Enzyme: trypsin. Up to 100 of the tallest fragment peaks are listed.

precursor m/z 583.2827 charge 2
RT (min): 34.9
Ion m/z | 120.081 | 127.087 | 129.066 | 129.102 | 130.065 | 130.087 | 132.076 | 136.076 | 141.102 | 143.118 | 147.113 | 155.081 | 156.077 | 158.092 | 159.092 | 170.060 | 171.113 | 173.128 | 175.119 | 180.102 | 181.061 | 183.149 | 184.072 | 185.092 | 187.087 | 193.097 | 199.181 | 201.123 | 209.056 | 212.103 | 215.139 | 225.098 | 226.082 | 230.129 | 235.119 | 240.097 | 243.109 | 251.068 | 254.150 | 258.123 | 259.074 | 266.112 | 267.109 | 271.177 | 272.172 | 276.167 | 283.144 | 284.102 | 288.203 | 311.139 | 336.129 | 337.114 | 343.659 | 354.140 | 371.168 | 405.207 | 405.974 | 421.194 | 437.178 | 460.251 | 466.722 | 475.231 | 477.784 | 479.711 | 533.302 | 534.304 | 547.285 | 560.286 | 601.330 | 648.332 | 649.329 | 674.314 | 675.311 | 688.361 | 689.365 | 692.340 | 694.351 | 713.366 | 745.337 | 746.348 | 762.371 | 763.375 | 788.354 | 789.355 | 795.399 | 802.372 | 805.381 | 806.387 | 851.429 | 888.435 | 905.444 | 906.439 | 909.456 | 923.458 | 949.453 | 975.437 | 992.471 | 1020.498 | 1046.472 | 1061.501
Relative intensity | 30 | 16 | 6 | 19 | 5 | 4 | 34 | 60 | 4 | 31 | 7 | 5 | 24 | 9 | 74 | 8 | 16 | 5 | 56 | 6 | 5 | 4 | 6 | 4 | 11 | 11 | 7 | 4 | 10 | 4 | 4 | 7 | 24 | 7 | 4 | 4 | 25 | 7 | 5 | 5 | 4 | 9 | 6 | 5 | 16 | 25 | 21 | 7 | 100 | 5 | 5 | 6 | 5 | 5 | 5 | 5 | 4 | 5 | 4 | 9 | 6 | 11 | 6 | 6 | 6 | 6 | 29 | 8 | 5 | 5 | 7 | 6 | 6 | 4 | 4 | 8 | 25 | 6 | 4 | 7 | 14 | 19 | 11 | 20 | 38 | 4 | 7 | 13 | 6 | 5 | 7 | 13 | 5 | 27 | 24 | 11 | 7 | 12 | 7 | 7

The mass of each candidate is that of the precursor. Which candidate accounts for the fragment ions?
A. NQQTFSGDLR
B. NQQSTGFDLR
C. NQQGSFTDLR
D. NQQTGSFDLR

(A)
Compare the matched b and y ions: 9 for A, 6 for B, 6 for C and 7 for D.

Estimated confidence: high, 99%
Annotation: {"y1": 175.119, "y2": 288.203, "y4": 460.251, "y5": 547.285, "y6": 694.351, "y7": 795.399, "y8": 923.458, "b2": 243.109, "b3": 371.168, "y1-NH3": 158.092, "y2-NH3": 271.177, "y8-H2O": 905.444, "y8-NH3": 906.439, "b2-H2O": 225.098, "b2-NH3": 226.082, "b3-NH3": 354.140, "Imm-F": 120.081}